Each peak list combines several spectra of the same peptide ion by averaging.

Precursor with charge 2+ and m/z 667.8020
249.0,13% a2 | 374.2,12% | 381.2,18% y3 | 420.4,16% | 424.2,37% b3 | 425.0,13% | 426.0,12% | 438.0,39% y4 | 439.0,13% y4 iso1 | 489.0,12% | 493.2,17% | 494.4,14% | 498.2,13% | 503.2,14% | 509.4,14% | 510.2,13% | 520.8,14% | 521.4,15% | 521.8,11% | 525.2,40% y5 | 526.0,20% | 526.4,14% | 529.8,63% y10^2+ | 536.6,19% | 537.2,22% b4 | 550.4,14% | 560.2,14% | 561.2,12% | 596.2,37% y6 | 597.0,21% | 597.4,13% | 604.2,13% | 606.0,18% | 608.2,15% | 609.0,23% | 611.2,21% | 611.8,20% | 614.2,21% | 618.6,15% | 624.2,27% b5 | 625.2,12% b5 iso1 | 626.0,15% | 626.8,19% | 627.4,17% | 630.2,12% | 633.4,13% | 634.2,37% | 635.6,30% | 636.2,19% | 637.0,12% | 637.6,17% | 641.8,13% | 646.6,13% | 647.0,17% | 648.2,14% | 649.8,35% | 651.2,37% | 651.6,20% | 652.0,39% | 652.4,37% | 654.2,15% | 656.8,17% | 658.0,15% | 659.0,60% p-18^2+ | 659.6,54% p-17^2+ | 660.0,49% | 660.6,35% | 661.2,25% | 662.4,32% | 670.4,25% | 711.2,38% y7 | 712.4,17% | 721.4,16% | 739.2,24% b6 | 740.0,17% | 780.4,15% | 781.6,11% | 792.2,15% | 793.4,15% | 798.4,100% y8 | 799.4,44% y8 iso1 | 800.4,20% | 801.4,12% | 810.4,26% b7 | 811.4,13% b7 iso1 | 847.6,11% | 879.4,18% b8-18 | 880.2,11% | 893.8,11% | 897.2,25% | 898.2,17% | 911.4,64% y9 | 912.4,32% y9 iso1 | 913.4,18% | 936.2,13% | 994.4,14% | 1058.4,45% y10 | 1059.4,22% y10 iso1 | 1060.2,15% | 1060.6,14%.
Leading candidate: LYM(ox)ISDASGSM(ox)K (99%)
Mods: oxidation on M3 and oxidation on M11; Molecular formula: C55H91N13O21S2; Intensity explained: 39%; Bonds covered: 8 of 11

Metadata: The sample under study is from Danio rerio. Fragment ions were generated by CID. Fragment tolerance: 0.5 m/z.